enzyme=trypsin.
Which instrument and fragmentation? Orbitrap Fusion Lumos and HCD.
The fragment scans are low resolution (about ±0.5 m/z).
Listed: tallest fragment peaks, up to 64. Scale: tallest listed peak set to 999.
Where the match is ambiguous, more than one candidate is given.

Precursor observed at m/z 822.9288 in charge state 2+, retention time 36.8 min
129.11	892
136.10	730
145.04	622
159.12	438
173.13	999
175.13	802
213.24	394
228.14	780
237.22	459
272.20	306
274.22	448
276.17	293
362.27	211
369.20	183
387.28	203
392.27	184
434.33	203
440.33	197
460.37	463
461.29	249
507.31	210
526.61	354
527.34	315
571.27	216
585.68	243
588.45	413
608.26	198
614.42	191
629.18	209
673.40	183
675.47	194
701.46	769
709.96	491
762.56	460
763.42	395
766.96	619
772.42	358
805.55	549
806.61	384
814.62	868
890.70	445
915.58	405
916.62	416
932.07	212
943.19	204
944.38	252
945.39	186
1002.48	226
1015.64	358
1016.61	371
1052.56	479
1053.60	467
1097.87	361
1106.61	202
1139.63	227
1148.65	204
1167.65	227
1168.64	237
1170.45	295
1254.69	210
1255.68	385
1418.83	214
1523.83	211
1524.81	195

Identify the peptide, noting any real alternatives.
LNYSDHDVIKWVR, very high

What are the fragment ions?
ion	m/z
imm Y	136.10
imm W	159.12
y1	175.13
b2	228.14
y2	274.22
y3	460.37
y4-NH3	571.27
y4	588.45
y5	701.46
y7	915.58
b8	944.38
b8 isotope	945.39
y8	1052.56
y9	1167.65
b10-NH3	1168.64
y10	1254.69

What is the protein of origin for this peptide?
AP-2 complex subunit mu (Ap2m1, P84091), residues 411 to 423.